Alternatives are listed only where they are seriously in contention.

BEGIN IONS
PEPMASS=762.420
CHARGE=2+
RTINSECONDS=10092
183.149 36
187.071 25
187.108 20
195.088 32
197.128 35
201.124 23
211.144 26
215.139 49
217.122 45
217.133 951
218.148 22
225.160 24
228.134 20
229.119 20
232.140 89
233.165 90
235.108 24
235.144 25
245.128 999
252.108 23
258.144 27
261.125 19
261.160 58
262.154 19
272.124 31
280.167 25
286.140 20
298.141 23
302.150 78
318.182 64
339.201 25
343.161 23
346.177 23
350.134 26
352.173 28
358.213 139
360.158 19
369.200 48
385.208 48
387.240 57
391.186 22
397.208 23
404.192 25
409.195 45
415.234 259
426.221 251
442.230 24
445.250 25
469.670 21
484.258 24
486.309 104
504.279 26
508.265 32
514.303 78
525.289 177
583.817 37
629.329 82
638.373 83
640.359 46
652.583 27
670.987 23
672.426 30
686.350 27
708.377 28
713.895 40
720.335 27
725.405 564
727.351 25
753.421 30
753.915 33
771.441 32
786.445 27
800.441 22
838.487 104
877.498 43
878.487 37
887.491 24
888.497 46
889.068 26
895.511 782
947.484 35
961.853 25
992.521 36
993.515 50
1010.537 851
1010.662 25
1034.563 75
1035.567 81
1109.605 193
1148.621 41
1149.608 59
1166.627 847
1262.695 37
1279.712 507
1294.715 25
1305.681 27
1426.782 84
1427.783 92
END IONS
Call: PFLGVDGISIVGHGR
Probability correct: 99%
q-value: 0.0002 | Protein match: Phosphate acyltransferase (plsX, Q8KAP3) | Location: 287-301 | Observed mass: 1522.825 Da | Peptide ends: one end was not made by the enzyme
What each peak is: 232.140 is y2 +GR | 369.200 is y3 +H | 426.221 is y4 +G | 525.289 is y5 +V | 638.373 is y6 +I | 725.405 is y7 +S | 838.487 is y8 +I | 895.511 is y9 +G | 1010.537 is y10 +D | 1109.605 is y11 +V | 1166.627 is y12 +G | 583.817 is y12++ | 1279.712 is y13 +L | 640.359 is y13++ | 1426.782 is y14 +F | 713.895 is y14++ | 245.128 is b2 +PF | 358.213 is b3 +L | 415.234 is b4 +G | 514.303 is b5 +V | 629.329 is b6 +D | 686.350 is b7 +G | 352.173 is y3-NH3 | 409.195 is y4-NH3 | 508.265 is y5-NH3 | 708.377 is y7-NH3 | 877.498 is y9-H2O | 878.487 is y9-NH3 | 992.521 is y10-H2O | 993.515 is y10-NH3 | 1148.621 is y12-H2O | 1149.608 is y12-NH3 | 1262.695 is y13-NH3 | 217.133 is a2 | 387.240 is a4 | 486.309 is a5 | 753.421 is p-H2O++ | 195.088 is internal GH | 201.124 is internal IS | 233.165 is internal FL-CO | 252.108 is internal GHG | 258.144 is internal GIS | 261.160 is internal FL | 272.124 is internal GVD | 286.140 is internal DGI | 318.182 is internal FLG | 385.208 is internal LGVD | 1427.783 is y14 13C

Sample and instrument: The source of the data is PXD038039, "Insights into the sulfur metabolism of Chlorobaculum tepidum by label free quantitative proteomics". Species: Chlorobaculum tepidum TLS. Sample details: material: whole cell lysate; time: 20 hours post incubation. Cleavage enzyme: trypsin. Precursor fragmentation: HCD.